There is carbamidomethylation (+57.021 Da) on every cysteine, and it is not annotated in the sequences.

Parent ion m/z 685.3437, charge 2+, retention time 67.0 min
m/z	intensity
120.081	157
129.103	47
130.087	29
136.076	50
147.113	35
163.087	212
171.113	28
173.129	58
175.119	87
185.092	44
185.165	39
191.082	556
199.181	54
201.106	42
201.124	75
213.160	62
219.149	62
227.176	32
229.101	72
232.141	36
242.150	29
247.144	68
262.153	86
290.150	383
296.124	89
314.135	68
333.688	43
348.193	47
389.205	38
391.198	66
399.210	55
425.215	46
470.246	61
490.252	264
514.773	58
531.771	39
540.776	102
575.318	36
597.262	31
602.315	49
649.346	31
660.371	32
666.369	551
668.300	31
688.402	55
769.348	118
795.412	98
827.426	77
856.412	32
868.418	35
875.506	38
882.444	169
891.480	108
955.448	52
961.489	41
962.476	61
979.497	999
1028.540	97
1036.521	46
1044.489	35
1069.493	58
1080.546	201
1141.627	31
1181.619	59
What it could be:
#1 [Carbamyl]-FVTPSEPVAHSR (99%)
Mods: carbamylation on the N-terminus
Elemental formula: C60H92N18O19
Monoisotopic mass: 1368.6786 Da
Precursor error: -4.2 ppm
Intensity explained: 72%
Bonds covered: 10 of 11
Taxon: Homo sapiens
Neutral mass: 1368.673 Da
Residues the ladder does not order: P7-V8
What each peak is: y9 at 979.497, b1 at 191.082, y6 at 666.369, b2 at 290.150, y9++ at 490.252, a1 at 163.087, y10 at 1080.546, y8 at 882.444, imm(F) at 120.081, y10++ at 540.776, y7 at 795.412, internal PSE-H2O at 296.124, y1 at 175.119, y2 at 262.153, internal VT at 201.124, internal PSE at 314.135, b3 at 391.198, y9-NH3 at 962.476, y4 at 470.246, internal VT-CO at 173.129, y3 at 399.210, internal PS at 185.092, y6++ at 333.688, y9-H2O at 961.489, y10-H2O++ at 531.771, y7-H2O++ at 389.205, y6-NH3 at 649.346, internal VA at 171.113

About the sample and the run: The biological material was derived from Homo sapiens. Digestion protease: trypsin. Fragmented by HCD.